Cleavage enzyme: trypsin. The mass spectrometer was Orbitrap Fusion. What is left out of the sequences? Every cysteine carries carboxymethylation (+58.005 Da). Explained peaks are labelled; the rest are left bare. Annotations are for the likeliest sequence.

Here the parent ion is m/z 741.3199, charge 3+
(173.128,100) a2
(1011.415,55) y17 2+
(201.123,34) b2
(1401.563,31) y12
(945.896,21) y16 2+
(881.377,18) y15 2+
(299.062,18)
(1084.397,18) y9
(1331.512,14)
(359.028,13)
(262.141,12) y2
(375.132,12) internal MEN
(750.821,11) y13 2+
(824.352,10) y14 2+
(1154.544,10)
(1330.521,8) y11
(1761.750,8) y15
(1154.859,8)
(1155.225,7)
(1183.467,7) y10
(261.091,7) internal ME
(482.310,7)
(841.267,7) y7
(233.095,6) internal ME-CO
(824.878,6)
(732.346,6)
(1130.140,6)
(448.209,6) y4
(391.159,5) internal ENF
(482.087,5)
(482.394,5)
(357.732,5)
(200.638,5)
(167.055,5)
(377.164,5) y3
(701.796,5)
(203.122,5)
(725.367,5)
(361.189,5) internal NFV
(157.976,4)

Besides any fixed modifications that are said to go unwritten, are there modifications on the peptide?
Modifications to report: none.

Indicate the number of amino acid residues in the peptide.
19 residues long.

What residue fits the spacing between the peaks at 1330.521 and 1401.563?
It works out to 71.042, which fits alanine (A) (residue mass 71.037).

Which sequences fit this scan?
1) TVMENFVAFVDKCCAADDK (prob. 99%)

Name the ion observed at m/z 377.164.
m/z 377.164 = y3; the last 3 residues (DDK), charge 1+.

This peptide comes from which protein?
Albumin (ALB, P02769, Bos taurus), residues 569 to 587.

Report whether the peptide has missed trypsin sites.
1 missed, following K12.

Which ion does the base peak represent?
It is a2 at m/z 173.128: the first 2 residues (TV), charge 1+, minus CO.